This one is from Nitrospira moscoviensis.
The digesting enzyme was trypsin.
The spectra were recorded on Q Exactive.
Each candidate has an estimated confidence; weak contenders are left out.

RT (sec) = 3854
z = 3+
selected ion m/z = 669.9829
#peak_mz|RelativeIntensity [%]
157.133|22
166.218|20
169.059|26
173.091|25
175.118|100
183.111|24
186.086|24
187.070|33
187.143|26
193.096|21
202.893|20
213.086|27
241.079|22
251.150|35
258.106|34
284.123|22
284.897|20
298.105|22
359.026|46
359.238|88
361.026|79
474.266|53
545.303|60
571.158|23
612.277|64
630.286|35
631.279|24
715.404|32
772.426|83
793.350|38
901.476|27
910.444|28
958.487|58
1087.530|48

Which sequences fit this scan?
HLDYTYQEGEGGIADALR
Match probability: 0.99

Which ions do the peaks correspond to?
y1 at 175.118, y3 at 359.238, y8 at 772.426, b5-H2O at 612.277, y5 at 545.303, y10 at 958.487, y4 at 474.266, y11 at 1087.530, b6 at 793.350, b5 at 630.286, b2 at 251.150, internal QE at 258.106, internal EG at 187.070, y7 at 715.404, y9 at 901.476, internal EG-H2O at 169.059

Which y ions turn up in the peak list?
y1, y3, y4, y5, y7, y8, y9, y10 and y11.

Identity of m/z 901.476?
m/z 901.476 is assigned as y9, that is, the last 9 residues (EGGIADALR), charge 1+.